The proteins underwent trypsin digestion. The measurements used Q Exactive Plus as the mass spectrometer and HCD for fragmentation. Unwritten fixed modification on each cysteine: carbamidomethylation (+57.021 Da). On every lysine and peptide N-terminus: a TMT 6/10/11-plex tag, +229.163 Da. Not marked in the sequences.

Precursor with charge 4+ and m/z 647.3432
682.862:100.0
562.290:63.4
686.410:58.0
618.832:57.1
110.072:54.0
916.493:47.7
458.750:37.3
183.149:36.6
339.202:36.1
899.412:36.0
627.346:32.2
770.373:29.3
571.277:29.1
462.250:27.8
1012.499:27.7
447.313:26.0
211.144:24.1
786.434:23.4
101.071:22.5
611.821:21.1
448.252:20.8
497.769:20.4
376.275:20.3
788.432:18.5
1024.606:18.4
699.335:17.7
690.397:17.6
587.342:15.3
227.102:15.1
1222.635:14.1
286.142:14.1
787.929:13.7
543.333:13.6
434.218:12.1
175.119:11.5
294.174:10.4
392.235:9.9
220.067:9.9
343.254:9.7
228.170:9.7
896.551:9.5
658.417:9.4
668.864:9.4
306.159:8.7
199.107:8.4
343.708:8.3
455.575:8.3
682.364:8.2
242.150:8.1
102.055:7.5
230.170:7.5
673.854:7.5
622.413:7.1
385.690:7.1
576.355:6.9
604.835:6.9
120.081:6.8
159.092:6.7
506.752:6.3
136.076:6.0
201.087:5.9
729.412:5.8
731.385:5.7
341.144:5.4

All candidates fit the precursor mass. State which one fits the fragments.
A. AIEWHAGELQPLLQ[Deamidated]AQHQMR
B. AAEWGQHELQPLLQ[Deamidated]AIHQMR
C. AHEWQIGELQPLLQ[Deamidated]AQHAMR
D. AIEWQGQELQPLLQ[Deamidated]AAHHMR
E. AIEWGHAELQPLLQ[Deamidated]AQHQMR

Pick E, AIEWGHAELQPLLQ[Deamidated]AQHQMR. Matched b and y ions stand at 21 for A, 6 for B, 3 for C, 4 for D and 23 for E.

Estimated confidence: 99%
Peak labels: 101.07 (immonium Q); 102.06 (immonium E); 110.07 (immonium H); 159.09 (immonium W); 175.12 (y1); 183.15 (internal PL-CO); 201.09 (internal AE); 211.14 (internal PL); 230.17 (whole tag); 242.15 (internal LQ); 286.14 (y4 2+); 306.16 (y2); 339.20 (internal LQP); 385.69 (y6 2+); 434.22 (y3); 462.25 (b6 2+); 497.77 (b7 2+); 506.75 (y8 2+); 543.33 (b3); 562.29 (b8 2+); 571.28 (y4); 611.82 (y10 2+); 618.83 (b9 2+); 673.85 (b10-H2O 2+); 682.86 (b10 2+); 699.34 (y5); 729.41 (b4); 731.39 (b11 2+); 770.37 (y6); 786.43 (b5); 787.93 (b12 2+); 788.43 (b12 2+ iso1); 899.41 (y7); 1012.50 (y8); 1222.64 (y10)